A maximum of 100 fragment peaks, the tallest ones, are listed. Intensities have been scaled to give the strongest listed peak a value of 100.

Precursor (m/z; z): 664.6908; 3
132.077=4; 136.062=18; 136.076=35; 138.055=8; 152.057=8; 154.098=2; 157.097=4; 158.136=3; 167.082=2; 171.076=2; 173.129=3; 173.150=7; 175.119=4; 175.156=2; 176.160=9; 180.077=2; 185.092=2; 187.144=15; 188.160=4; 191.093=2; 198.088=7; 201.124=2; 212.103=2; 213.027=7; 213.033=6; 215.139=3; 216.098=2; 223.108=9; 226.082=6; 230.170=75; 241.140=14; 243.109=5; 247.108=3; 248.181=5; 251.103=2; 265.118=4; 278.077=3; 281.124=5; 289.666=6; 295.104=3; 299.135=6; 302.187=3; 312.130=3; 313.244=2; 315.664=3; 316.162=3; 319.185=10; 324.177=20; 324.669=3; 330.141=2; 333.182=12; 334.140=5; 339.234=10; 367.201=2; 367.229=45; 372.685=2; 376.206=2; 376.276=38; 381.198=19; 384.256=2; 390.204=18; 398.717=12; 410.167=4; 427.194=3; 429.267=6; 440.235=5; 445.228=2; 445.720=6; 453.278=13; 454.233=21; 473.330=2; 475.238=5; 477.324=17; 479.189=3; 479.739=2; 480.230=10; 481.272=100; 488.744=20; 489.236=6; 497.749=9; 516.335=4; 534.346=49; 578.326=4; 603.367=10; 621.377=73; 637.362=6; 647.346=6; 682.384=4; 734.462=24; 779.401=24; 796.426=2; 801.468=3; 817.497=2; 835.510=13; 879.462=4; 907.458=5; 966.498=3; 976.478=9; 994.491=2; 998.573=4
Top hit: (tmt)-HNPSNQSYTLSGTK(tmt) 99%
Mods: a TMT 6/10/11-plex tag on the N-terminus and a TMT 6/10/11-plex tag on K14
Formula: C80[13C]8H140N22[15N]2O28
Theoretical neutral mass: 1991.0478 Da
Source protein: Glutaryl-CoA dehydrogenase, mitochondrial (Gcdh, Q60759)
Precursor neutral mass: 1991.051 Da
Order not shown by the fragments: none
Fragment ions: y1 376.276, y2 477.324, y3 534.346, y4 621.377, y5 734.462, y6 835.510, y7 998.573, b1 367.229, b2 481.272, b2++ 241.140, b3 578.326, b3++ 289.666, b4++ 333.182, b5 779.401, b5++ 390.204, b6 907.458, b6++ 454.233, b7 994.491, b7++ 497.749, y3-H2O 516.335, y4-H2O 603.367, y4-H2O++ 302.187, y6-H2O 817.497, b4-H2O 647.346, b4-H2O++ 324.177, b4-NH3++ 324.669, b5-H2O++ 381.198, b6-H2O++ 445.228, b6-NH3++ 445.720, b7-H2O 976.478, b7-H2O++ 488.744, b7-NH3++ 489.236, a1 339.234, a2 453.278, a6 879.462, a7 966.498, internal PS-CO 157.097, internal PS-H2O 167.082, internal LS-CO 173.129, internal PS 185.092, internal TL-CO 187.144, internal QS-H2O 198.088, internal LS 201.124, internal NP 212.103, internal TL 215.139, internal QS 216.098, internal SY-CO 223.108, internal NQ 243.109, internal YT-H2O 247.108, internal SY 251.103, internal YT 265.118, internal NPS-H2O 281.124, internal NPS 299.135, internal SNQ-H2O 312.130, internal SNQ 330.141, internal PSNQ 427.194, Y immonium 136.076, whole tag 230.170

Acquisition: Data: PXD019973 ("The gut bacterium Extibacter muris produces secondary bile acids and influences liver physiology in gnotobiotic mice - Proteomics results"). In terms of species, the sample is from Mus musculus. Proteolysis: trypsin. MS instrument: Q Exactive HF.